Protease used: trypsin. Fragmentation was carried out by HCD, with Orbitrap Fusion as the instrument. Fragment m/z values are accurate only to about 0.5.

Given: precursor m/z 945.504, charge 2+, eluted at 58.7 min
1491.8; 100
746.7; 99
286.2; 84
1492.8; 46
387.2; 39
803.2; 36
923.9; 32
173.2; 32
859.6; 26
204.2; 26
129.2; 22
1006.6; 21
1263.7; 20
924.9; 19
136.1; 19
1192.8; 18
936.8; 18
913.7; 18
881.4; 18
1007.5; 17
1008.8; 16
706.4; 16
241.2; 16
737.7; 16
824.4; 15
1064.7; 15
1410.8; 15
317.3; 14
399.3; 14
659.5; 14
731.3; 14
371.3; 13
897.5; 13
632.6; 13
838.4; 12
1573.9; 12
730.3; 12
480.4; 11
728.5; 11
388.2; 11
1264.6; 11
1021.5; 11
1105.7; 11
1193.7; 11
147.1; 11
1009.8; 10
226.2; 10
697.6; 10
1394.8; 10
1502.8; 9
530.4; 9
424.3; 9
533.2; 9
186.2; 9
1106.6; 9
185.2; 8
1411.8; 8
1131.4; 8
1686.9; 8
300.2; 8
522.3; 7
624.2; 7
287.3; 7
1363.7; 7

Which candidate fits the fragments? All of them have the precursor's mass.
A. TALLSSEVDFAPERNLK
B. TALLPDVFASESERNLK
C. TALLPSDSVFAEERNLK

Option: C; peptide: TALLPSDSVFAEERNLK.

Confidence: 99%
Peak labels:
y1-H2O+: 129.2
y1+: 147.1
b2+: 173.2
b3+: 286.2
a4+: 371.3
b4+: 399.3
y4+: 530.4
y5+: 659.5
y13++: 746.7
y14++: 803.2
y7+ or y15++: 859.6
prec-H2O++: 936.8
y8+: 1006.6
y8+ M+1: 1007.5
y9+: 1105.7
y9+ M+1: 1106.6
y10+: 1192.8
y10+ M+1: 1193.7
y12+: 1394.8
y13+: 1491.8
y13+ M+1: 1492.8